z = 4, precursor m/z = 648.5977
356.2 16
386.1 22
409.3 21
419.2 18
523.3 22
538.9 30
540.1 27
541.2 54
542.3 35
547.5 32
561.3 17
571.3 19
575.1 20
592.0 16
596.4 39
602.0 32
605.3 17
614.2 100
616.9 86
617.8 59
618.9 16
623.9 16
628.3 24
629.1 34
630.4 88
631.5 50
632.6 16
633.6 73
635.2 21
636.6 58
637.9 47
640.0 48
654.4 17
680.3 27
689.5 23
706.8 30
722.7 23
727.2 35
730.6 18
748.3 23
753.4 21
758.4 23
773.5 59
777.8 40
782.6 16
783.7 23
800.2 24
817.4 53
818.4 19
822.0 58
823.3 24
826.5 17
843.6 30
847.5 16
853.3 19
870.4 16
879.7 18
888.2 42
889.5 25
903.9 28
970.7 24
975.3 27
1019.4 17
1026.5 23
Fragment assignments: y4 541.2 | y5 +I 654.4 | y6 +Y 817.4 | y6^2 409.3 | y8 +SA 975.3 | y9^2 +T 538.9 | y10^2 +D 596.4 | y16^2 903.9 | y17^3 +T 636.6 | y22^3 822.0 | b3 +KVQ 356.2 | b17^2 888.2 | b14^2 or a7 758.4 | y7-H2O or b8-NH3 870.4 | y6 iso1 818.4
Peptide call: KVQVSE[Methyl]TTSLKQGDTSAYIHEQK
Conf.: 0.40
Runners-up: KVQVSETTSLKQGD[Methyl]TSAYIHEQK [0.35]; KVQVSETTSLK[Methyl]QGDTSAYIHEQK [0.05]
Too few site-determining ions to place the modification firmly.
Observed mass: 2590.362 Da

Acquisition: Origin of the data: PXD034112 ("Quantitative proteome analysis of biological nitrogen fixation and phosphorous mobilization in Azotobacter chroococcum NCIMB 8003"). The enzyme used for digestion was trypsin. Instrument = Orbitrap Fusion; fragmentation = CID. Fragment m/z values are accurate only to about 0.5.